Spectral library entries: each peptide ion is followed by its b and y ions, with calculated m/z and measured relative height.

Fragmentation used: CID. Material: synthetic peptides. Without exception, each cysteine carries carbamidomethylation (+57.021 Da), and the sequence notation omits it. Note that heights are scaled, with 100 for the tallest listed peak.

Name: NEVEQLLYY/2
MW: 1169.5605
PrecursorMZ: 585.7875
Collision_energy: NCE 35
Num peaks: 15
182.081 44 y1+
244.093 2 b2+
343.161 8 b3+
345.145 66 y2+
458.229 18 y3+
472.204 29 b4+
571.313 25 y4+
600.262 10 b5+
699.371 6 y5+
713.346 22 b6+
826.430 71 b7+
828.414 4 y6+
927.482 3 y7+
989.494 100 b8+
1056.525 1 y8+

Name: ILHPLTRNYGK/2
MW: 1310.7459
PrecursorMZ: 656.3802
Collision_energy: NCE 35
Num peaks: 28
204.134 1 y2+
227.175 1 b2+
319.174 1 y5++
338.213 1 b6++
364.234 37 b3+
367.198 2 y3+
416.264 1 b7++
426.240 1 y7++
461.287 2 b4+
473.285 1 b8++
474.767 8 y8++
481.241 1 y4+
543.296 66 y9++
554.817 10 b9++
574.371 3 b5+
583.327 10 b10++
599.838 8 y10++
637.342 8 y5+
675.419 2 b6+
738.389 3 y6+
831.520 2 b7+
851.473 5 y7+
945.563 1 b8+
948.526 100 y8+
1085.585 4 y9+
1108.626 3 b9+
1165.648 4 b10+
1198.669 1 y10+

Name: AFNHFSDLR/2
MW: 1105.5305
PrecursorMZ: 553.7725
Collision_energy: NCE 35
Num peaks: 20
175.119 3 y1+
219.113 1 b2+
288.203 91 y2+
309.145 1 b5++
333.156 1 b3+
387.698 4 y6++
403.230 1 y3+
410.175 1 b7++
444.720 12 y7++
466.717 1 b8++
470.215 5 b4+
490.262 6 y4+
518.254 3 y8++
617.283 6 b5+
637.330 12 y5+
704.315 2 b6+
774.389 9 y6+
819.342 100 b7+
888.432 4 y7+
932.426 2 b8+

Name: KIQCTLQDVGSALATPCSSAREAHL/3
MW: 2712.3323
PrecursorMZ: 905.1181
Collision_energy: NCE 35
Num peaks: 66
269.161 2 y2+
313.174 1 y5++
316.165 1 b5++
340.198 2 y3+
370.245 3 b3+
392.209 1 y7++
435.725 1 y8++
436.737 1 b7++
469.241 2 y4+
494.250 2 b8++
530.276 2 b4+
543.784 4 b9++
564.267 27 y10++
572.295 2 b10++
614.791 11 y11++
615.811 7 b11++
625.342 5 y5+
631.323 4 b5+
650.309 6 y12++
651.330 7 b12++
696.379 3 y6+
706.851 5 y13++
707.872 8 b13++
742.370 5 y14++
743.390 8 b14++
744.407 9 b6+
783.411 9 y7+
785.886 6 y15++
793.914 10 b15++
814.396 11 y16++
842.440 4 b16++
863.931 19 y17++
870.443 10 y8+
872.466 19 b7+
921.444 6 y18++
922.456 2 b17++
985.473 6 y19++
987.493 19 b8+
1009.488 2 b19++
1030.474 8 y9+
1042.016 5 y20++
1086.561 13 b9+
1092.539 9 y21++
1123.057 4 b21++
1127.526 100 y10+
1143.583 5 b10+
1172.555 14 y22++
1187.578 7 b22++
1223.097 23 b23++
1228.574 38 y11+
1230.615 6 b11+
1236.584 9 y23++
1291.626 3 b24++
1293.126 13 y24++
1299.611 18 y12+
1301.652 13 b12+
1412.695 3 y13+
1414.736 6 b13+
1483.732 1 y14+
1485.773 5 b14+
1570.764 1 y15+
1586.821 7 b15+
1627.786 2 y16+
1726.854 1 y17+
1841.881 1 y18+
1969.940 1 y19+

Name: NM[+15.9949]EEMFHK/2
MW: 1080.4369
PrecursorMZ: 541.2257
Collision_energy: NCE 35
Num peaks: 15
262.086 34 b2+
284.172 13 y2+
346.165 1 y5++
391.128 12 b3+
431.240 22 y3+
468.173 11 b7++
484.204 51 y7++
520.171 22 b4+
562.281 25 y4+
651.211 11 b5+
691.323 30 y5+
798.280 8 b6+
820.366 100 y6+
935.339 34 b7+
967.401 2 y7+

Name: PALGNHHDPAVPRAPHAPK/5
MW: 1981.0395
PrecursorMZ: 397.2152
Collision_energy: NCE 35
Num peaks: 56
147.113 4 y1+
151.425 1 y4+++
158.105 1 y3++
169.097 11 b2+
183.776 1 y5+++
207.455 1 y6+++
243.126 1 b7+++
244.166 12 y2+
275.161 2 y5++
281.468 9 b8+++
282.181 6 b3+
291.840 19 y8+++
295.656 6 b6++
313.819 6 b9+++
315.203 14 y3+
324.863 2 y9+++
337.498 19 b10+++
339.203 1 b4+
364.185 10 b7++
370.521 8 b11+++
380.893 74 y11+++
388.730 13 y7++
402.872 1 b12+++
419.235 7 y12+++
421.699 28 b8++
437.256 100 y8++
452.262 3 y4+
453.246 4 b5+
464.921 33 y13+++
470.225 9 b9++
478.585 8 b14+++
486.791 13 y9++
510.936 15 b15+++
522.309 13 y10++
549.314 2 y5+
555.278 5 b11++
556.622 7 b16+++
567.629 22 y16+++
570.835 19 y11++
590.305 5 b6+
605.324 1 y17+++
612.652 1 b18+++
620.352 1 y6+
628.349 2 y12++
681.855 1 b13++
696.878 1 y13++
717.373 1 b14++
727.363 1 b7+
776.453 1 y7+
822.429 1 y15++
834.429 1 b16++
842.390 2 b8+
873.505 1 y8+
907.482 1 y17++
918.474 1 b18++
972.574 1 y9+

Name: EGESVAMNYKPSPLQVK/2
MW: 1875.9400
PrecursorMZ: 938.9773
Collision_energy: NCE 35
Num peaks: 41
316.114 2 b3+
374.240 3 y3+
403.146 1 b4+
487.324 2 y4+
502.214 3 b5+
530.313 1 y9++
555.250 15 b10++
573.251 3 b6+
584.377 18 y5+
587.335 2 y10++
647.293 1 b12++
652.855 5 y11++
671.409 5 y6+
688.374 15 y12++
695.819 1 b13++
704.292 4 b7+
737.908 10 y13++
752.361 1 b14++
768.461 100 y7+
781.424 17 y14++
816.390 3 b15++
818.335 5 b8+
845.945 7 y15++
865.925 5 b16++
874.456 19 y16++
896.556 36 y8+
981.398 10 b9+
1059.620 28 y9+
1109.493 9 b10+
1173.663 39 y10+
1206.546 2 b11+
1293.578 7 b12+
1304.703 31 y11+
1375.740 40 y12+
1390.631 1 b13+
1474.809 3 y13+
1503.715 4 b14+
1561.841 1 y14+
1631.773 5 b15+
1730.842 2 b16+
1747.905 1 y16+

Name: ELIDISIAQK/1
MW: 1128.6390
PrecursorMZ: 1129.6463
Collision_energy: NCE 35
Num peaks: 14
346.208 27 y3+
356.218 4 b3+
459.293 28 y4+
471.245 26 b4+
546.325 84 y5+
584.329 13 b5+
659.409 100 y6+
671.361 26 b6+
774.436 45 y7+
784.445 14 b7+
855.482 24 b8+
887.520 19 y8+
983.541 13 b9+
1000.604 13 y9+

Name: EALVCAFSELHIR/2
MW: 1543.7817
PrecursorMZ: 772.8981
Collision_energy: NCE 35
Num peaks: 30
288.203 10 y2+
314.171 11 b3+
377.714 1 y6++
413.239 5 b4+
425.262 25 y3+
451.248 1 y7++
486.767 2 y8++
538.346 23 y4+
566.782 14 y9++
573.270 4 b5+
616.316 28 y10++
629.300 1 b11++
644.307 8 b6+
667.389 16 y5+
672.858 30 y11++
685.842 1 b12++
708.377 7 y12++
754.421 58 y6+
791.376 4 b7+
878.408 2 b8+
901.489 46 y7+
972.526 46 y8+
1007.450 5 b9+
1120.534 8 b10+
1132.557 100 y9+
1231.625 20 y10+
1257.593 13 b11+
1344.709 2 y11+
1370.677 13 b12+
1415.746 1 y12+

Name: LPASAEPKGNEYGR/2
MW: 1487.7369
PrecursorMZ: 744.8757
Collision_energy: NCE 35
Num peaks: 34
211.144 1 b2+
232.140 1 y2+
282.181 2 b3+
369.213 3 b4+
395.204 11 y3+
412.206 4 y7++
426.235 1 b9++
440.250 3 b5+
460.733 5 y8++
483.256 1 b10++
524.246 3 y4+
525.254 1 y9++
560.773 2 y10++
569.293 21 b6+
604.289 19 y11++
629.309 2 b12++
638.289 5 y5+
639.807 8 y12++
666.346 3 b7+
688.334 56 y13++
695.311 17 y6+
794.441 4 b8+
823.406 3 y7+
851.462 1 b9+
920.458 100 y8+
965.505 2 b10+
1049.501 16 y9+
1094.548 8 b11+
1120.538 8 y10+
1207.570 9 y11+
1257.611 1 b12+
1278.607 8 y12+
1314.632 2 b13+
1375.660 1 y13+

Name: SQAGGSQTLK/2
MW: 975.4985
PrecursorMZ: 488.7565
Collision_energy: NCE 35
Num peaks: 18
147.113 4 y1+
216.098 47 b2+
260.197 2 y2+
287.135 21 b3+
317.182 1 y6++
344.156 4 b4+
361.245 4 y3+
381.211 2 y8++
401.178 2 b5+
445.241 6 y9++
489.303 1 y4+
576.335 6 y5+
616.269 2 b7+
633.357 13 y6+
690.378 45 y7+
717.316 2 b8+
761.415 100 y8+
830.400 7 b9+